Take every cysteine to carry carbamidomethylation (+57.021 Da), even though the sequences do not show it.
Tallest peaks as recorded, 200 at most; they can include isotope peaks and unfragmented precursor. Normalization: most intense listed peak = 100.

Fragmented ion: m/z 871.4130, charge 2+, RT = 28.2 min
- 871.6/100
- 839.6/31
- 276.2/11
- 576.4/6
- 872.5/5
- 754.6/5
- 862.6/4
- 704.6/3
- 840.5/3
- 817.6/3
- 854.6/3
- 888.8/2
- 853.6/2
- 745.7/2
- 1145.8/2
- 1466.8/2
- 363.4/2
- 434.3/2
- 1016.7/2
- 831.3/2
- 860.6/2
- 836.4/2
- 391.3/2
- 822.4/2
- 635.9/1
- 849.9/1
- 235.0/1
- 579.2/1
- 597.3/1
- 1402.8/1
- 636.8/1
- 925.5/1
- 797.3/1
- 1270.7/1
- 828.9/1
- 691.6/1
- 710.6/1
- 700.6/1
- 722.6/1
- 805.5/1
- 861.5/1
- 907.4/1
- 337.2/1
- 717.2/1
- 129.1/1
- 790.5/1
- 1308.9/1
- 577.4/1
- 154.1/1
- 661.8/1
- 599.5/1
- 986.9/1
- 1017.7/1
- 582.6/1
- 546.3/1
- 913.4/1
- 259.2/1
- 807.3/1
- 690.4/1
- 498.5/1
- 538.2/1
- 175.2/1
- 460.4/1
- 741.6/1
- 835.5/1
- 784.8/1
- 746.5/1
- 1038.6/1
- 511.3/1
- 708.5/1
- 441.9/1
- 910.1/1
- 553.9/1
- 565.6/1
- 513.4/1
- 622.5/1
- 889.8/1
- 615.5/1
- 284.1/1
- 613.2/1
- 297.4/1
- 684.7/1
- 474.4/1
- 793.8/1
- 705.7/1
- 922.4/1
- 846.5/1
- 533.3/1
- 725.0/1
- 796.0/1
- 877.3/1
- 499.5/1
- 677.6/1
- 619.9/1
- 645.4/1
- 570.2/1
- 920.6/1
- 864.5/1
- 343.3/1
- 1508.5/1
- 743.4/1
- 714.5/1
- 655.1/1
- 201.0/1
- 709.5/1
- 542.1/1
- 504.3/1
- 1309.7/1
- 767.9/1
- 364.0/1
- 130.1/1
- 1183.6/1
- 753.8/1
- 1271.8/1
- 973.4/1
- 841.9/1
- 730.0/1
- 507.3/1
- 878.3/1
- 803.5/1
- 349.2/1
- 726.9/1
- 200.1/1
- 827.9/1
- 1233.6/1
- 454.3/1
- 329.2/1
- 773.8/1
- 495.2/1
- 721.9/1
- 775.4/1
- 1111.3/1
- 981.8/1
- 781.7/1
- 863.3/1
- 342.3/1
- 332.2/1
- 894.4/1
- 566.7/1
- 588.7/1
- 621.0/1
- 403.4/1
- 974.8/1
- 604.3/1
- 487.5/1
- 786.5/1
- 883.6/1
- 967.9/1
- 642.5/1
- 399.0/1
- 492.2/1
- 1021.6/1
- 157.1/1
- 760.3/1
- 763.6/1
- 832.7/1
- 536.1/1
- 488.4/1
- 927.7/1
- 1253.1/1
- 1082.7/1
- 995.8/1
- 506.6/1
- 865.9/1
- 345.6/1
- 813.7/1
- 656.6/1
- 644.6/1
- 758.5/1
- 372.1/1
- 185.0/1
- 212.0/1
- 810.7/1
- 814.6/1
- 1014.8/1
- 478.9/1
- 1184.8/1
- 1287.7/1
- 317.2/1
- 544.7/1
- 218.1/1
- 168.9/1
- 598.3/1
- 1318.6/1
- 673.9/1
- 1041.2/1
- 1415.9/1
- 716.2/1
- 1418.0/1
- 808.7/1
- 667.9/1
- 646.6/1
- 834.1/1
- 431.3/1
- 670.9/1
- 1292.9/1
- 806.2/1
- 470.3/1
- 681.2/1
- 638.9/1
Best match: SM[+15.9949]QAYEQALKGQDTR, 99%
PTMs: oxidation on M2
Elemental formula: C71H116N22O27S
Calculated monoisotopic mass: 1740.8101 Da
Precursor error: +0.8 ppm
Share of listed intensity explained: 19%
Bond coverage: 12 of 14
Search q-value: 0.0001
Neutral mass: 1740.811 Da
Residues the ladder does not order: S1-M2, G11-Q12
Peaks accounted for: 175.2 [y1+], 276.2 [y2+], 363.4 [b3+], 391.3 [y3+], 434.3 [b4+], 576.4 [y5+], 577.4 [y5+ isotope], 597.3 [b5+], 598.3 [b5+ isotope], 704.6 [y6+], 705.7 [y6+ isotope], 708.5 [b6-H2O+], 754.6 [y13++], 817.6 [y7+], 836.4 [b7-H2O+], 854.6 [b7+], 862.6 [precursor-H2O++], 888.8 [y8+], 889.8 [y8+ isotope], 925.5 [b8+], 1016.7 [y9+], 1017.7 [y9+ isotope], 1038.6 [b9+], 1145.8 [y10+], 1308.9 [y11+], 1309.7 [y11+ isotope], 1466.8 [b13+]

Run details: Origin (species): Methylorubrum extorquens PA1. Sample conditions: strain: PA1; material: bacterial cells. Proteins were subjected to digestion with trypsin. The instrument in this experiment was Orbitrap Fusion; ions were fragmented by HCD. Low-resolution MS/MS; allow 0.5 m/z on fragment masses.